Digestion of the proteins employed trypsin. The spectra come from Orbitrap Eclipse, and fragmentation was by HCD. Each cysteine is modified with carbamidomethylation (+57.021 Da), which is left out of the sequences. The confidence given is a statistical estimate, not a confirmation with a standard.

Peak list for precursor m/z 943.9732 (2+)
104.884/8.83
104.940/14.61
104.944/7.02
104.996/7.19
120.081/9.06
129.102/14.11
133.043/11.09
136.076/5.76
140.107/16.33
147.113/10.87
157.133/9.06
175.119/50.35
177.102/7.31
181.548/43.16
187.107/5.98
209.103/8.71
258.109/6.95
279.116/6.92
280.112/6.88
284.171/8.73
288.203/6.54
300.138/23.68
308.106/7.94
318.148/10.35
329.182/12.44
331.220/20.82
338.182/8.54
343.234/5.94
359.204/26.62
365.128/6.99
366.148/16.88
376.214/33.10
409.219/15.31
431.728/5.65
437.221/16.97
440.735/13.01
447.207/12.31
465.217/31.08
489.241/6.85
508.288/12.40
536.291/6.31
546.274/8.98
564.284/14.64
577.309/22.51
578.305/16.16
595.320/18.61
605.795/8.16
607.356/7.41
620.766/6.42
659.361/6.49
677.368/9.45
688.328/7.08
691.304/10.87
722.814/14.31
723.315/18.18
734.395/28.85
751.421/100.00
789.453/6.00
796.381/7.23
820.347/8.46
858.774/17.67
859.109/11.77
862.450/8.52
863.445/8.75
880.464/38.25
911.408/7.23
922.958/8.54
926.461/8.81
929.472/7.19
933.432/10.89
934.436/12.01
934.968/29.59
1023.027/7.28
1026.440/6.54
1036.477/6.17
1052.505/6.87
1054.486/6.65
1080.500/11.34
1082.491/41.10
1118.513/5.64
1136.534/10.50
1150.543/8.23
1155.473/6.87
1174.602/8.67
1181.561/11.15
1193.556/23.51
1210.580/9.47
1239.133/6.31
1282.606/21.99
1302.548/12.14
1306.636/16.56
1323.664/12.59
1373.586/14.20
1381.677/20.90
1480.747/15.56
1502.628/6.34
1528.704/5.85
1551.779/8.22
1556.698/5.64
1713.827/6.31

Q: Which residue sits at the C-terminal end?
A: The residue is arginine (R).

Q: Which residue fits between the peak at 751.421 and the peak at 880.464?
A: The peaks are 129.043 apart, matching glutamate (E) with residue mass 129.043.

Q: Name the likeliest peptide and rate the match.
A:
#1 VSMFVLGTGDEPPPERR	confident

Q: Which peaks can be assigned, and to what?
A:
y6: 751.421
y1: 175.119
y7: 880.464
b4: 465.217
p-H2O++: 934.968
b7: 734.395
b3-H2O: 300.138
y11-NH3: 1193.556
int(PPPER): 577.309
y2: 331.220
a4: 437.221
int(SMF): 366.148
y12-NH3: 1306.636
b5: 564.284
y12: 1323.664
int(LGTG): 329.182
b4-H2O: 447.207
b11: 1136.534
b3: 318.148
y11: 1210.580
b6: 677.368
imm. F: 120.081
b5-H2O: 546.274
y7-H2O: 862.450
y14-H2O: 1551.779
y11++: 605.795
y9: 1052.505
y8-H2O++: 489.241
b6-H2O: 659.361
a5: 536.291
b2: 187.107
b11-H2O: 1118.513

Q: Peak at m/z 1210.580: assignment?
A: m/z 1210.580 is assigned as y11, that is, the last 11 residues (GTGDEPPPERR), charge 1+.